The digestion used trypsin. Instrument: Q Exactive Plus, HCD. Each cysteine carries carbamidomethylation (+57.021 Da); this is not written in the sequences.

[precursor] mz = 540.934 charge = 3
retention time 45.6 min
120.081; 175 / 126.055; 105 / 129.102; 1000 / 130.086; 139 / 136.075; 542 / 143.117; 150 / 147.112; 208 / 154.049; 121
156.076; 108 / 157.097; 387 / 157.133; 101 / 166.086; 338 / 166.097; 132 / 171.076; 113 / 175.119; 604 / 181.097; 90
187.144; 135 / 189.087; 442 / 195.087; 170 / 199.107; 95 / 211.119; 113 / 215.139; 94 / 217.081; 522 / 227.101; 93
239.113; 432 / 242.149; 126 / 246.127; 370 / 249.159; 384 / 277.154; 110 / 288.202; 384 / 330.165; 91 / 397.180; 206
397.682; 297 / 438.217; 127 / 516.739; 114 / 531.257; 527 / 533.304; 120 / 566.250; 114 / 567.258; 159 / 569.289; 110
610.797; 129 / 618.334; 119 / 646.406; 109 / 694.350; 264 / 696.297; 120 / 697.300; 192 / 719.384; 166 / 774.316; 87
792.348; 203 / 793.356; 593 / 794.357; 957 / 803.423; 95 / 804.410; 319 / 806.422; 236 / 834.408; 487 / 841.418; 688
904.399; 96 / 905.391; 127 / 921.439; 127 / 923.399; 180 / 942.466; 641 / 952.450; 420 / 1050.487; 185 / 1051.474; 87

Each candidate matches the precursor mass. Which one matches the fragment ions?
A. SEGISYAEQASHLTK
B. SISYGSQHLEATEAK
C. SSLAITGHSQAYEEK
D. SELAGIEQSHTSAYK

Option D: SELAGIEQSHTSAYK.

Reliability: 99%
Explained peaks: 129.10 y1-18 | 130.09 y1-17 | 136.08 Y immonium | 147.11 y1 | 189.09 a2 | 217.08 b2 | 330.17 b3 | 516.74 y9-18^2 | 569.29 y5 | 610.80 y11^2 | 694.35 y13-17^2 | 921.44 y8 | 1050.49 y9